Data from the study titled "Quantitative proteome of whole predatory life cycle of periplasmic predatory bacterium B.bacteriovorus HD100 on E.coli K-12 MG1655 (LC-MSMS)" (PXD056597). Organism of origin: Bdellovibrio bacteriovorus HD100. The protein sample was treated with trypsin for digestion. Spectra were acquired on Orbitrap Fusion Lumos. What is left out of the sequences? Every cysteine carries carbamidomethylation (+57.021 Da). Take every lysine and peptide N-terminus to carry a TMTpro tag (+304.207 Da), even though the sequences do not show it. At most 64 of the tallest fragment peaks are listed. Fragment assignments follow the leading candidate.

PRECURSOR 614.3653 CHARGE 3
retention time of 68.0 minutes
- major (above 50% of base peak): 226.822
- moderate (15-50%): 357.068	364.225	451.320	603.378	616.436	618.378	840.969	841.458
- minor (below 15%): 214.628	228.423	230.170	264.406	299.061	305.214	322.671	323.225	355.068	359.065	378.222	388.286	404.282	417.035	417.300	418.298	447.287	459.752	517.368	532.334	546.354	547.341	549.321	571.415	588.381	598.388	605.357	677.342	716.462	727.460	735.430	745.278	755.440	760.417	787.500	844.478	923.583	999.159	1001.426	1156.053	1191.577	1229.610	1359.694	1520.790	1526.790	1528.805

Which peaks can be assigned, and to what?
305.214 whole tag | 378.222 b4++ | 418.298 b1 | 451.320 y1 | 459.752 b5++ | 547.341 b2 | 605.357 b8-H2O++ | 618.378 b3 | 727.460 y3 | 755.440 b4 | 923.583 y5

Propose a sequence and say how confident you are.
LEAHYPVLYK
How sure: 99%

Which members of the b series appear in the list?
b1, b2, b3, b4 and b5.